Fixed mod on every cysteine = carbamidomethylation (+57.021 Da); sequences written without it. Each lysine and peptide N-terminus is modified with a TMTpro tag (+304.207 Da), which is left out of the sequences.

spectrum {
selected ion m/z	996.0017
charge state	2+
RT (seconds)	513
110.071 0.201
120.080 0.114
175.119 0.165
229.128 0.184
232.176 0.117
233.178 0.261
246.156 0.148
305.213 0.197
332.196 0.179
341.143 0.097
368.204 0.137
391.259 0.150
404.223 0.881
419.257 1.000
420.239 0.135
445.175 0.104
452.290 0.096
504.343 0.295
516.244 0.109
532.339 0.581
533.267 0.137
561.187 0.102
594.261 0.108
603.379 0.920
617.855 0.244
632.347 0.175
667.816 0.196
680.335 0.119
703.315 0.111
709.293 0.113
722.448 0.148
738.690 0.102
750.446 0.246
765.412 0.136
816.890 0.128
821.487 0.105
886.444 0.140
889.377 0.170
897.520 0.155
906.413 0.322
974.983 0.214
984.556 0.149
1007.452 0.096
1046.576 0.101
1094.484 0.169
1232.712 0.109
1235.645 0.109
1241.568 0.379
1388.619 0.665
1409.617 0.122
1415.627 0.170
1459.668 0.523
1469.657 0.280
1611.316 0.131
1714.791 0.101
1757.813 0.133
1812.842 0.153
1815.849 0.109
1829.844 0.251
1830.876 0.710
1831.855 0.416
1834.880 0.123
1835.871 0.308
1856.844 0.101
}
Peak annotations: y1 at 175.119 | y2 at 246.156 | y4 at 404.223 | y5 at 533.267 | y6 at 632.347 | y8 at 906.413 | y9 at 1007.452 | y10 at 1094.484 | y11 at 1241.568 | y12 at 1388.619 | y13 at 1459.668 | b1 at 419.257 | b2 at 532.339 | b3 at 603.379 | b4 at 750.446 | b5 at 897.520 | b6 at 984.556 | y2-17 at 229.128 | y5-17 at 516.244 | y8-17 at 889.377 | a1 at 391.259 | a2 at 504.343 | a4 at 722.448 | IAF internal at 332.196 | immonium F at 120.080 | cleaved tag at 305.213
Peptide call: NIAFFSTNCVEGTAR [confident]
Modified residues: only the fixed ones; Calculated mass: 1989.9903 Da; Precursor error: -0.7 ppm; Intensity explained: 56%; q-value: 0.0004; Order not fixed by the main ion series: N8-C9, G12-T13

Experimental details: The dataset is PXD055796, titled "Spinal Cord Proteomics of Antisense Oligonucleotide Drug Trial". Species: Homo sapiens. Sample conditions: run type: fraction series; material: spinal cord tissue; extract: high-pH reversed-phase peptide fraction; fraction: 05. The proteins had been digested by trypsin. The fragmentation method was HCD, and the measurements were made on Orbitrap Astral.